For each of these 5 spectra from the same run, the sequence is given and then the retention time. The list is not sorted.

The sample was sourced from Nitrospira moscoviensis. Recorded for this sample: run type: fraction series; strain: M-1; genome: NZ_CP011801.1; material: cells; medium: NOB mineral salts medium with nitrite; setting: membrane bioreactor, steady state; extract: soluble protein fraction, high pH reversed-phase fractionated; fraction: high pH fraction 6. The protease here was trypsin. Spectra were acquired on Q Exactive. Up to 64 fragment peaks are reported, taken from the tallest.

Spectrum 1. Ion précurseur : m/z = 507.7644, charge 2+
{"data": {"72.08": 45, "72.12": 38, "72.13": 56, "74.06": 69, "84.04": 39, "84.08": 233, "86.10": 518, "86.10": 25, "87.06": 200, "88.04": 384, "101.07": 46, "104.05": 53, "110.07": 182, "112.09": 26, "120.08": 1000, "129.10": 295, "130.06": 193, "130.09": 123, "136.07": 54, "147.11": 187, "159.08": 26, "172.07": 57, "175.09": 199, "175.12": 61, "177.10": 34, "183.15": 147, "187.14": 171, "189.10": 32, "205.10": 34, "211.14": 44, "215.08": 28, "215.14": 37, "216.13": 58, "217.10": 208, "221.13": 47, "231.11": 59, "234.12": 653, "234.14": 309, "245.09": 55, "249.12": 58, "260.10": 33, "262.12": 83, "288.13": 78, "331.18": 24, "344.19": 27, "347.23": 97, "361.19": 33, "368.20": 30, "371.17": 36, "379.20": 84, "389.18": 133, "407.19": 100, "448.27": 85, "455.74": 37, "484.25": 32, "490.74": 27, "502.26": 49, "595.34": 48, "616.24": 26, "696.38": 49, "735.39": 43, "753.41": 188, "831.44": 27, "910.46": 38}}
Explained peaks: y(1) 147.11; y(2) 234.14; y(3) 347.23; y(4) 448.27; y(5) 595.34; y(6) 696.38; y(7) 753.41; b(2) 262.12; y(1)-H2O 129.10; y(1)-NH3 130.09; y(2)-H2O 216.13; y(7)-H2O 735.39; y(7)-H2O²⁺ 368.20; b(2)-NH3 245.09; a(1) 87.06; a(2) 234.12; int(GT) 159.08; int(FG-CO) 177.10; int(TI-CO) 187.14; int(FG) 205.10; int(TI) 215.14; int(TF-CO) 221.13; int(TF-H2O) 231.11; int(TF) 249.12; int(GTFT) 407.19; imm. T 74.06; imm. K-NH3 84.08; imm. L/I 86.10; imm. F 120.08
Proposed sequence: NFGTFTISK, 99%
Recorded at 48.7 min

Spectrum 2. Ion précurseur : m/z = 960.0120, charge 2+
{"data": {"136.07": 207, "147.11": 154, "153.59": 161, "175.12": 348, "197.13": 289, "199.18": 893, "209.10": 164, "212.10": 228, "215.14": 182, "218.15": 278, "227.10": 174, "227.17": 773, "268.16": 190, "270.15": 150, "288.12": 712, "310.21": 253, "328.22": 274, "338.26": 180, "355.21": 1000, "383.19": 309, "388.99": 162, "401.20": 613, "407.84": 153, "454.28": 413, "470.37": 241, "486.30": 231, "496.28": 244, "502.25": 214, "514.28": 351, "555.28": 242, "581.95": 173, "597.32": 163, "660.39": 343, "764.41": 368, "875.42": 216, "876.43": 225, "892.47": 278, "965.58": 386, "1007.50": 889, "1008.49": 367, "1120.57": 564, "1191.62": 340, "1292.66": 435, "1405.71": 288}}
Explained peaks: y(1) 147.11; y(2) 218.15; y(3) 355.21; y(4) 454.28; y(6) 764.41; y(7) 892.47; y(8) 1007.50; y(9) 1120.57; y(10) 1191.62; y(11) 1292.66; b(2) 227.17; b(3) 328.22; b(5) 514.28; b(3)-H2O 310.21; b(5)-H2O 496.28; a(2) 199.18; int(LT-H2O) 197.13; int(HA) 209.10; int(LT) 215.14; int(TAD) 288.12; int(LTAD) 401.20; imm. Y 136.07
Proposed sequence: ILTADLTAIN(deam)QYFVHAK, 95%
Recorded at 75.6 min

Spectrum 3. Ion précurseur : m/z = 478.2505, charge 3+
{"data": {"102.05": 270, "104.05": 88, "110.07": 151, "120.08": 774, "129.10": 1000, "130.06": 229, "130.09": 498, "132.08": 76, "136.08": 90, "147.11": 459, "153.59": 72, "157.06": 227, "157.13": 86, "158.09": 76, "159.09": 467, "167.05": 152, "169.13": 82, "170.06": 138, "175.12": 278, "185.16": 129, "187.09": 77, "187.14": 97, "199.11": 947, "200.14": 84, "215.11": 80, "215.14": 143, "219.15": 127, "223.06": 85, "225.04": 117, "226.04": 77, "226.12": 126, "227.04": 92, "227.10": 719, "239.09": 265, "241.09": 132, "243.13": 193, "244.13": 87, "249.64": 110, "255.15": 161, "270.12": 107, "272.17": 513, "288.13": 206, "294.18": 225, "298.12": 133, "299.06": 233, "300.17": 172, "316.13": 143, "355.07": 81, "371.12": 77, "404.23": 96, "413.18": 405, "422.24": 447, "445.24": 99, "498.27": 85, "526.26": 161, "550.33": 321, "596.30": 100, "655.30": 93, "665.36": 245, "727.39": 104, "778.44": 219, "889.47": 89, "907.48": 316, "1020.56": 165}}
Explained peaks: y(1) 147.11; y(2) 294.18; y(4) 422.24; y(5) 550.33; y(6) 665.36; y(7) 778.44; y(8) 907.48; y(9) 1020.56; b(2) 227.10; b(3) 413.18; b(4) 526.26; b(5) 655.30; y(1)-H2O 129.10; y(1)-NH3 130.09; y(4)-H2O 404.23; y(8)-H2O 889.47; y(8)-H2O²⁺ 445.24; a(2) 199.11; a(4) 498.27; int(LE-CO) 215.14; int(LE) 243.13; int(DK) 244.13; int(WL-CO) 272.17; int(EW-CO) 288.13; int(EW-H2O) 298.12; int(WL) 300.17; int(EW) 316.13; imm. E 102.05; imm. F 120.08; imm. W 159.09
Proposed sequence: PEWLELDKGAFK, 99%
Recorded at 76.0 min

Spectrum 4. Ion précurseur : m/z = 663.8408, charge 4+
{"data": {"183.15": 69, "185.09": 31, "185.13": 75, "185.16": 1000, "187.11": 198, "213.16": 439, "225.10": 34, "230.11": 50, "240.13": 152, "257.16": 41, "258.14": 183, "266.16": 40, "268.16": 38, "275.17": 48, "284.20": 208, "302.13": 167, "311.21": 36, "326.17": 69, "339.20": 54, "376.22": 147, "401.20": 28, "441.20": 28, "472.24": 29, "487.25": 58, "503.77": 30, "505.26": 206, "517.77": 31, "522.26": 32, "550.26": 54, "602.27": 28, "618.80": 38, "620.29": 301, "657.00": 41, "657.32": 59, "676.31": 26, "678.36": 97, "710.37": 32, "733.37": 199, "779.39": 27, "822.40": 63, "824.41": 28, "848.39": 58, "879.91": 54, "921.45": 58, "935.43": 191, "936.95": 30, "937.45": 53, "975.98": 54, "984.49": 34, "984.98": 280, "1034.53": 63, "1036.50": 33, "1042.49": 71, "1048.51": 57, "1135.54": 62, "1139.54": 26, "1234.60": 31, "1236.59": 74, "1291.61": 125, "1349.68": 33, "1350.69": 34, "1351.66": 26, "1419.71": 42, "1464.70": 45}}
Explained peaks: y(2) 275.17; y(3) 376.22; y(4) 505.26; y(5) 620.29; y(6) 733.37; y(7) 848.39; y(8) 935.43; y(9) 1048.51; y(10) 1234.60; y(11) 1291.61; y(12) 1419.71; y(14)²⁺ 822.40; y(15)²⁺ 879.91; y(17)²⁺ 984.98; y(18)²⁺ 1042.49; y(20)²⁺ 1135.54; b(2) 213.16; b(3) 284.20; b(19)³⁺ 678.36; y(2)-H2O 257.16; y(2)-NH3 258.14; y(4)-H2O 487.25; y(5)-H2O 602.27; y(5)-NH3²⁺ 302.13; y(17)-H2O²⁺ 975.98; a(2) 185.16; int(IA) 185.13; int(VS) 187.11; int(SH) 225.10; int(TQ) 230.11; int(HK) 266.16; int(DPL) 326.17; int(VSVD) 401.20; int(DPLD) 441.20; int(PLDSH) 550.26
Proposed sequence: VIAVSVDPLDSHKGWISDIN(deam)ETQK, 99%
Recorded at 74.8 min

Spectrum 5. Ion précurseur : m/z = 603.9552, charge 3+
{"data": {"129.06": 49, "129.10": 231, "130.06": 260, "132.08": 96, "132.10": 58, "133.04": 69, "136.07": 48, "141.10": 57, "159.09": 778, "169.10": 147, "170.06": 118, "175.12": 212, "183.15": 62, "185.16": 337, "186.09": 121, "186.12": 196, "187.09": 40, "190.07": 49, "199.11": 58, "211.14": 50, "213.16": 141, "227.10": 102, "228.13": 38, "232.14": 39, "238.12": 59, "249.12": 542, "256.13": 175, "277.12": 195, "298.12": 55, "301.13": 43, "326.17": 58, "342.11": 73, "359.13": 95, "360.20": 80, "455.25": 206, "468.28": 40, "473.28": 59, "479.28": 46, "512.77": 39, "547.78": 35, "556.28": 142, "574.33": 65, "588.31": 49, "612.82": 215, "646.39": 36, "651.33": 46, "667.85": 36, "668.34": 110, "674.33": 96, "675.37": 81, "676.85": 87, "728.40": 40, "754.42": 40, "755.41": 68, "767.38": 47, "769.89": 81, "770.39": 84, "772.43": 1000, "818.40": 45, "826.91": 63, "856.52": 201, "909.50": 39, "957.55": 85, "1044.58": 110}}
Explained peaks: y(1) 175.12; y(2) 232.14; y(3) 360.20; y(4) 473.28; y(5) 574.33; y(6) 675.37; y(7) 772.43; y(8) 957.55; y(8)²⁺ 479.28; y(9) 1044.58; y(10)²⁺ 588.31; y(12)²⁺ 674.33; y(13)²⁺ 767.38; b(2) 277.12; y(7)-H2O 754.42; y(7)-NH3 755.41; a(2) 249.12; int(PT) 199.11; int(WGD) 359.13; imm. W 159.09
Proposed sequence: FEWGDMSK(cam)PTTLQGR, 90%
Recorded at 58.9 min